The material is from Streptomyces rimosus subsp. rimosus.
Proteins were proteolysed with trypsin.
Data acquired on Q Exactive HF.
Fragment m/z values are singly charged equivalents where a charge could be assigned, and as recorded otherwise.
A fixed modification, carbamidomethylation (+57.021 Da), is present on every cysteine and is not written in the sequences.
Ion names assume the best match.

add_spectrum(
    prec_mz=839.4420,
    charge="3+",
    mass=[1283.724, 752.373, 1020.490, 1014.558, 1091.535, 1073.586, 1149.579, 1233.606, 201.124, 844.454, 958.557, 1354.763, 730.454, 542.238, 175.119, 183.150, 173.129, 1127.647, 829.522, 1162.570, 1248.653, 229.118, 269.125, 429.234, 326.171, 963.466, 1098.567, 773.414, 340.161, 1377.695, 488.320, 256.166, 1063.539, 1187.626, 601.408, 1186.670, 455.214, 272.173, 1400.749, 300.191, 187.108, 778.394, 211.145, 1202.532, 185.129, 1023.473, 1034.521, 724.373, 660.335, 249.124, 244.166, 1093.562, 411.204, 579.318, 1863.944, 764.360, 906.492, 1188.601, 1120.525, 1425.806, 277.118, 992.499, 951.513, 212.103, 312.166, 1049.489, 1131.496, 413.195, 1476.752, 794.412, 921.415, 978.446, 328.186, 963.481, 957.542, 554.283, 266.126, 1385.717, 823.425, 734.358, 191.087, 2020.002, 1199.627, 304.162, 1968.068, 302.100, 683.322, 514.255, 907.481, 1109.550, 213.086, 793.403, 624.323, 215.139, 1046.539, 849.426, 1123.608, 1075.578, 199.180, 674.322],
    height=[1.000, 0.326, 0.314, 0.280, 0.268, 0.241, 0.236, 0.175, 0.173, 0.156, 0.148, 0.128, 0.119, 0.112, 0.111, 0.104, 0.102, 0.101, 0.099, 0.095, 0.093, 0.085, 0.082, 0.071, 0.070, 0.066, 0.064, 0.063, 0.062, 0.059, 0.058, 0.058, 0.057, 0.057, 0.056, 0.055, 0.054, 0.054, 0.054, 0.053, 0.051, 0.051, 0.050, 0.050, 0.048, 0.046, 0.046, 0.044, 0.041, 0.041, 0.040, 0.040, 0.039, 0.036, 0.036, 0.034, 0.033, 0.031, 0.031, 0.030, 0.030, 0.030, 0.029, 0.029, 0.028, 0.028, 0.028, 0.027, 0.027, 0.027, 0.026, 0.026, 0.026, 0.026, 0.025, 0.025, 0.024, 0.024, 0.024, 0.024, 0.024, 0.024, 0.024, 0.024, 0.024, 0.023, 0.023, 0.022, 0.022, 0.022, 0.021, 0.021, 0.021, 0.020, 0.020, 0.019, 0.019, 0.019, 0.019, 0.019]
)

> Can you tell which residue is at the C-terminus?
Residue: arginine (R).

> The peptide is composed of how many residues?
Peptide length = 25 residues.

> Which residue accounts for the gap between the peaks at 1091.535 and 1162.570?
A gap of 71.035 fits alanine (A), residue mass 71.037.

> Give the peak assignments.
175.119: y(1) +R; 488.320: y(4) +SIL; 601.408: y(5) +I; 730.454: y(6) +E; 829.522: y(7) +V; 958.557: y(8) +E; 1073.586: y(9) +D; 1186.670: y(10) +L; 1283.724: y(11) +P; 1354.763: y(12) +A; 1425.806: y(13) +A; 266.126: b(3) +AGH; 413.195: b(4) +F; 542.238: b(5) +E; 752.373: b(7) +PL; 849.426: b(8) +P; 963.466: b(10) +GG; 1020.490: b(11) +G; 1091.535: b(12) +A; 1162.570: b(13) +A; 1233.606: b(14) +A; 734.358: b(7)-H2O; 992.499: a(11); 1063.539: a(12); 173.129: internal-IS-CO; 183.150: internal-PL-CO; 201.124: internal-IS; 211.145: internal-PL; 212.103: internal-PGG; 229.118: internal-LD; 249.124: internal-FE-CO; 269.125: internal-PGGG; 277.118: internal-FE; 326.171: internal-PLD; 340.161: internal-PGGGA; 429.234: internal-VEIS; 455.214: internal-PLDE; 554.283: internal-PLDEV; 683.322: internal-PLDEVE

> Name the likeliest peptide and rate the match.
AGHFEPLPGGGAAAPLDEVEISILR (0.99)

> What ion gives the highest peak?
The ion observed at m/z 1283.724 is y(11). It represents the last 11 residues (PLDEVEISILR), charge 1+.

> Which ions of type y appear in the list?
y1, y4, y5, y6, y7, y8, y9, y10, y11, y12 and y13.

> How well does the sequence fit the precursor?
Calculated m/z 839.4430 implies an error of -1.2 ppm.